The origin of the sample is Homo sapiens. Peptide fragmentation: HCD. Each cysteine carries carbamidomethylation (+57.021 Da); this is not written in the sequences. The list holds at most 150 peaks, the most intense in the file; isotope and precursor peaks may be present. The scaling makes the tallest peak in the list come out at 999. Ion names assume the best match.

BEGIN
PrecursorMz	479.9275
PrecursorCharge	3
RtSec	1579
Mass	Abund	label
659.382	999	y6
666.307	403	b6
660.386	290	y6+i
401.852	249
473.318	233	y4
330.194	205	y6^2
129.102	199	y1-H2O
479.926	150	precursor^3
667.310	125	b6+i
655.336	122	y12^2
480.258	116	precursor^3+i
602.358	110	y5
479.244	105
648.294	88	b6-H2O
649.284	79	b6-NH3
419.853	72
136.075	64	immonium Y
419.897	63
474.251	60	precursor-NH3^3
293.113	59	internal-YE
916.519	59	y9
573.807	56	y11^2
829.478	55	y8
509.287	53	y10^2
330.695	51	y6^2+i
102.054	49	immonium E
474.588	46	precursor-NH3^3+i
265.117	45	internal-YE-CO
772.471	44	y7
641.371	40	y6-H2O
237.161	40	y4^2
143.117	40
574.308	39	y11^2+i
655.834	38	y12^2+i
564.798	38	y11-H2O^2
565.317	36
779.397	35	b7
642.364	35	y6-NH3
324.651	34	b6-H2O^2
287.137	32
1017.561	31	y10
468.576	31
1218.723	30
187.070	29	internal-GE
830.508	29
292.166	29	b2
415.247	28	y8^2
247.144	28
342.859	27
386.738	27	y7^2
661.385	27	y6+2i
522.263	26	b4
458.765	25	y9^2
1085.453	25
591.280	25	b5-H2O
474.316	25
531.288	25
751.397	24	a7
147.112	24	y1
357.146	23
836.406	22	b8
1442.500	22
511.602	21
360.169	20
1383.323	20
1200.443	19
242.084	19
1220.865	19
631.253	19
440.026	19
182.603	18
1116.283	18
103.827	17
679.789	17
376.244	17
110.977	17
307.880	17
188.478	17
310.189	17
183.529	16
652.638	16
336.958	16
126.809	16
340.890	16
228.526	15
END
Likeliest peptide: KYETSGIGEARVK
P(correct): 99%
Modified residues: none; Monoisotopic mass: 1436.7623 Da; From protein: Syntaxin-binding protein 1 (STXBP1, P61764); Organism: Homo sapiens; Neutral mass: 1436.761 Da; Order not shown by the fragments: A10-V12